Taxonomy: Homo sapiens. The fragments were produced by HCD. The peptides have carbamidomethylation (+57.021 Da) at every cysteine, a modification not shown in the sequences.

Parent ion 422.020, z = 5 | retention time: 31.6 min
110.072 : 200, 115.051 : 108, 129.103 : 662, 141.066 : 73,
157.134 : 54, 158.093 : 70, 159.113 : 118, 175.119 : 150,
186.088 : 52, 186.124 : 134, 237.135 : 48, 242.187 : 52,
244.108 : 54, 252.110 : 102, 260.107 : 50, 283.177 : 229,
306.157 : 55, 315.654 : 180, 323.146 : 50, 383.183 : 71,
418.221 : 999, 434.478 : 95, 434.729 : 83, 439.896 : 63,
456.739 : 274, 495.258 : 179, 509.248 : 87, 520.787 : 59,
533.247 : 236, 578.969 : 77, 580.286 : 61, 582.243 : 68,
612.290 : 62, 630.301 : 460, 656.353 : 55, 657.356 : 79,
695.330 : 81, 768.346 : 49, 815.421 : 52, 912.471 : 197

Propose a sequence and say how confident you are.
{"GGASVHNAMQLKPGKPN[Deamidated]GWR": 0.99}

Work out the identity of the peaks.
imm H: 110.072
b2: 115.051
a3: 158.093
y1: 175.119
b3: 186.088
GK internal: 186.124
VH internal: 237.135
LK internal: 242.187
GW internal: 244.108
HN internal: 252.110
MQ internal: 260.107
KPG internal: 283.177
y5 2+: 315.654
HNA internal: 323.146
y3: 418.221
y8 2+: 456.739
PGKPN[Deamidated] internal: 495.258
b6: 509.248
y9 2+: 520.787
y4: 533.247
y15 3+: 578.969
y5: 630.301
y7: 815.421
y8: 912.471

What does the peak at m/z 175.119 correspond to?
Ion y1 is the peak at m/z 175.119: the last residue (R), charge 1+.

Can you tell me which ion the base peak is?
m/z 418.221 corresponds to y3, i.e. the last 3 residues (GWR), charge 1+.